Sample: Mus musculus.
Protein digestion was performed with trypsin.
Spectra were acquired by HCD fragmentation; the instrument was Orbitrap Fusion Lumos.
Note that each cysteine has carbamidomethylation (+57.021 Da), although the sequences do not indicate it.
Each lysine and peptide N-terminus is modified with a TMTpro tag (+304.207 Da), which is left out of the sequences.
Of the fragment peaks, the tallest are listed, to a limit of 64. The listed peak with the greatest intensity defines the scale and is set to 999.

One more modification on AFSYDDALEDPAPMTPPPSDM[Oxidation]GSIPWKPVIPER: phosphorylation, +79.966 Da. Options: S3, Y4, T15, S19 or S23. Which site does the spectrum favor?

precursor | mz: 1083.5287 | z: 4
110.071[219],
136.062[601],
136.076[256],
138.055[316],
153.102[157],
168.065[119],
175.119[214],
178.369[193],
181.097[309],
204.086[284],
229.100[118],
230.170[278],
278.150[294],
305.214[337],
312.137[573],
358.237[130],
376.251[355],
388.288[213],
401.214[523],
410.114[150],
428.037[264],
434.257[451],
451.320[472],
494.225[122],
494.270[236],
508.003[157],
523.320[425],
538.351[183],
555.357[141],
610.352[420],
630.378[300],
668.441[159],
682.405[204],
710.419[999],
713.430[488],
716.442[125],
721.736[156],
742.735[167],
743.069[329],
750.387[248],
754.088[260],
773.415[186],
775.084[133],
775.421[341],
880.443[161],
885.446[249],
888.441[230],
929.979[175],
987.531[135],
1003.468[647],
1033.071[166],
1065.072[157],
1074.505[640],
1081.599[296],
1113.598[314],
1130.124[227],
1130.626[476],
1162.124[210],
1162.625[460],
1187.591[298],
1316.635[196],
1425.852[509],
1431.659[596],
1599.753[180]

The modification must be on T15, not on S19, to fit y17+++ at 742.735, y17++ at 1113.598 and y18++ at 1162.124. The ions y17+++ at 742.735, y17++ at 1113.598 and y18++ at 1162.124 fit T15 and not S23. Checked against b6 at 1003.468, b7 at 1074.505 and b10 at 1431.659: T15 fits, no fit for Y4. The site is T15: AFSYDDALEDPAPMT[Phospho]PPPSDM[Oxidation]GSIPWKPVIPER.

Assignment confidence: confident, 98%
Annotation: y6 (710.419) | b6 (1003.468) | b7 (1074.505) | b10 (1431.659) | y3 (401.214) | y9 (1425.852) | y9++ (713.430) | y18-CH4SO++ isotope (1130.626) | y18++ isotope (1162.625) | b2 (523.320) | b3 (610.352) | b1 (376.251) | y18+++ isotope (775.421) | tag ion (305.214) | y17+++ isotope (743.069) | y17++ (1113.598) | b8 (1187.591) | y17-CH4SO++ (1081.599) | immonium Y (136.076) | b5 (888.441) | y18-CH4SO++ (1130.124) | y1 (175.119) | y18++ (1162.124) | b9 (1316.635) | b4 (773.415) | b12 (1599.753) | y17+++ (742.735) | y16-CH4SO++ (1033.071) | y16++ (1065.072) | int PMT[Phospho] (410.114) | y18+++ (775.084) | int PWK (716.442) | int PPPSD (494.225) | int PM (229.100)